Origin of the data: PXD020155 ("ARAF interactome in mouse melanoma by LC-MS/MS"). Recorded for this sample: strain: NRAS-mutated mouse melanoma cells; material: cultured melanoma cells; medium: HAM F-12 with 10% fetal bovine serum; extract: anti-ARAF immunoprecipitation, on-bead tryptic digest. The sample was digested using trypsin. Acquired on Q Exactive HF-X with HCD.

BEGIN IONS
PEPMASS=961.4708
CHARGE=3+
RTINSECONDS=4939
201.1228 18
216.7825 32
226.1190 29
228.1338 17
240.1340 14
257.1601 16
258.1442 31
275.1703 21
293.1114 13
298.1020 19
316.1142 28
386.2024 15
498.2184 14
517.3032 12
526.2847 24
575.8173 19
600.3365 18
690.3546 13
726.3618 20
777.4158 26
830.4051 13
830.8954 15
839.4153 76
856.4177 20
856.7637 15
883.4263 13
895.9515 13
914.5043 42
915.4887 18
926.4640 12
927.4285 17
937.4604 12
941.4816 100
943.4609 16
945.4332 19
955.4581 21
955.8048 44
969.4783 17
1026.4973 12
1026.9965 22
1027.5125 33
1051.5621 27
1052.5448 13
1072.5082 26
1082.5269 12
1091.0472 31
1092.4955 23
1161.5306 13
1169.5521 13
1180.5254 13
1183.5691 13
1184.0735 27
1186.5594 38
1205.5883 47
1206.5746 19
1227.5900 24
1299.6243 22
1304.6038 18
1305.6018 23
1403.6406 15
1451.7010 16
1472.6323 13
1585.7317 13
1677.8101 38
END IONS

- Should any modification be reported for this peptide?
  Nope.

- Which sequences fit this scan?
  EADLSWKDFLPEGEDVHHFLLEQK
ID confidence: 0.99
Also possible: none found

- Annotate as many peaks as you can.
  int(LS) at 201.1228; y2-H2O at 257.1601; y2-NH3 at 258.1442; y2 at 275.1703; b3-H2O at 298.1020; b3 at 316.1142; y3-H2O at 386.2024; b5-H2O at 498.2184; y4 at 517.3032; y8²⁺ at 526.2847; y9²⁺ at 575.8173; y12²⁺ at 726.3618; b7 at 830.4051; y14-NH3²⁺ at 830.8954; y14²⁺ at 839.4153; y15²⁺ at 895.9515; y7 at 914.5043; b8-H2O at 927.4285; b8 at 945.4332; parent-H2O³⁺ at 955.4581; parent-NH3³⁺ at 955.8048; y16²⁺ at 969.4783; y17²⁺ at 1026.9965; y8 at 1051.5621; y18-NH3²⁺ at 1082.5269; y18²⁺ at 1091.0472; b9 at 1092.4955; b20²⁺ at 1183.5691; y19²⁺ at 1184.0735; b10 at 1205.5883; y20²⁺ at 1227.5900; b22²⁺ at 1304.6038; y12 at 1451.7010; y14 at 1677.8101

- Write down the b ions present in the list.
  b3, b7, b8, b9, b10, b20 and b22.

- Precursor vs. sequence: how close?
  Expected m/z 961.4714; deviation -0.6 ppm.

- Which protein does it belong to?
  Eukaryotic translation initiation factor 4 gamma 3 (Eif4g3, Q80XI3), residues 1372 to 1395.

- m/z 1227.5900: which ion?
  For m/z 1227.5900, the assignment is y20²⁺: the last 20 residues (SWKDFLPEGEDVHHFLLEQK), charge 2+.